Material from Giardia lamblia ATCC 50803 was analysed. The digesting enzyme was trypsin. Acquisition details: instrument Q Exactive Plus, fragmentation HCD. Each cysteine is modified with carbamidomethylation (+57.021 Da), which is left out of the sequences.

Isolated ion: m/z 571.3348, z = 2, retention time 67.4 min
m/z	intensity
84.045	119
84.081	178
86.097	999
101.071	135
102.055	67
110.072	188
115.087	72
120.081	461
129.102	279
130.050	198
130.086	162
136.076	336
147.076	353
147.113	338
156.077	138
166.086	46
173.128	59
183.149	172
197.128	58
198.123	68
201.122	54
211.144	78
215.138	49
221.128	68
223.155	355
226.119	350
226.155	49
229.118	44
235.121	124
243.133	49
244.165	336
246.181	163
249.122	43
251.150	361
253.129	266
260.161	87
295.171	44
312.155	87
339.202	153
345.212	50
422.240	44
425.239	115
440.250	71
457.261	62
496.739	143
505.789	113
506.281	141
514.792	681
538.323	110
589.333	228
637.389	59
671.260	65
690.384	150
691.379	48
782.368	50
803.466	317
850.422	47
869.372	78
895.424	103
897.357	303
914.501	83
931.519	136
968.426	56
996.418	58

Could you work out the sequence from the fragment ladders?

The 2+ precursor at m/z 571.3348 corresponds to a neutral mass of 1140.655 Da.

Reading from the C-terminal end, the y series starts at water plus a proton (19.018):
y1 147.113: +128.095 = K
y2 244.165: +97.052 = P
y3 345.212: +101.047 = T
y5 589.333: +244.121 = a gap that may be F + P, or L/I + M (this step gives no order)
y6 690.384: +101.051 = T
y7 803.466: +113.082 = L/I
y8 931.519: +128.053 = Q
Final y -> MH+: 210.14 = a gap that may be L/I + P (this step gives no order)

The b series goes from the N-terminus, and its starting value is a proton (1.007):
b2 211.144: +210.137 = a gap that may be L/I + P (this step gives no order)
b3 339.202: +128.058 = Q

That gives <gap 210.137>QLT<gap 244.121>TPK; these steps do not settle the rest. L stands for leucine or isoleucine, which have the same mass.

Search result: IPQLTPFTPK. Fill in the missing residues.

IP accounts for the 210.137 gap (calc. 210.137).
PF accounts for the 244.121 gap (calc. 244.121).
Its calculated mass is 1140.654 Da, and the precursor gives 1140.655.

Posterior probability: 99%
Matched peaks: 147.11 [y1 +K], 244.17 [y2 +P], 345.21 [y3 +T], 589.33 [y5 +PF], 295.17 [y5++], 690.38 [y6 +T], 803.47 [y7 +L], 931.52 [y8 +Q], 514.79 [y9++ +P], 211.14 [b2 +IP], 339.20 [b3 +Q], 129.10 [y1-H2O], 130.09 [y1-NH3], 226.16 [y2-H2O], 914.50 [y8-NH3], 457.26 [y8-H2O++], 505.79 [y9-H2O++], 506.28 [y9-NH3++], 183.15 [a2], 197.13 [int(LT-H2O)], 198.12 [int(PQ-CO)], 215.14 [int(LT)], 221.13 [int(FT-CO)], 226.12 [int(PQ)], 249.12 [int(FT)], 440.25 [int(PQLT)], 84.05 [immonium Q-NH3], 84.08 [immonium K-NH3], 86.10 [immonium L/I], 101.07 [immonium Q], 120.08 [immonium F]